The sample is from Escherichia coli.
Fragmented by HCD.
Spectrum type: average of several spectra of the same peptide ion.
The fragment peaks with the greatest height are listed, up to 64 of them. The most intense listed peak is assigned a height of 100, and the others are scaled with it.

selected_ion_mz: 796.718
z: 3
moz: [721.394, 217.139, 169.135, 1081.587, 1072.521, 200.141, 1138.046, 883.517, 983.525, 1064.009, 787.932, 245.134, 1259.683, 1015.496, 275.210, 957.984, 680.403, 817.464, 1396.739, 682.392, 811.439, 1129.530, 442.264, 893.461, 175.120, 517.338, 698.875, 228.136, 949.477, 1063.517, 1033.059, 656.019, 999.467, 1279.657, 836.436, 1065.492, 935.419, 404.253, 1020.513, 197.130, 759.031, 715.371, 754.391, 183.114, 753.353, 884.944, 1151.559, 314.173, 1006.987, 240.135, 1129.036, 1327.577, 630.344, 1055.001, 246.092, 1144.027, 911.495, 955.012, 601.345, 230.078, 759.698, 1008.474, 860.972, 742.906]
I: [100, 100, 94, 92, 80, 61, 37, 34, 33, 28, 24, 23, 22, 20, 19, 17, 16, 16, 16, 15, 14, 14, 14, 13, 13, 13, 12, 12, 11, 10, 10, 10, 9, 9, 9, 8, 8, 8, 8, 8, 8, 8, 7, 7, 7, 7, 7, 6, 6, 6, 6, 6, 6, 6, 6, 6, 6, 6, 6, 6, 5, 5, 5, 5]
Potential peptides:
1. IMNDENFQHGGTNIHYLEKK (99%)
Theoretical neutral mass: 2387.1328 Da
Matched intensity: 50%
Backbone bonds with an ion: 13 of 19
Order taken from the database: F7-Q8, G10-I14
What each peak is:
y_2 +KK	275.210
y_3 +E	404.253
y_4 +L	517.338
y_5 +Y	680.403
y_6 +H	817.464
y_11	1259.683
y_11++	630.344
y_12 +H	1396.739
y_12++	698.875
y_14++ +FQ	836.436
y_15++ +N	893.461
y_16++ +E	957.984
y_17++ +D	1015.496
y_18++ +N	1072.521
y_19++ +M	1138.046
y_19+++	759.031
b_2 +IM	245.134
y_13-NH3++	754.391
y_15-NH3++	884.944
y_16-NH3++	949.477
y_17-NH3++	1006.987
y_18-H2O++	1063.517
y_18-NH3++	1064.009
y_19-H2O++	1129.036
y_19-NH3++	1129.530
a_2	217.139
internal NI-CO	200.141
internal NI	228.136
internal ND	230.078
internal MN	246.092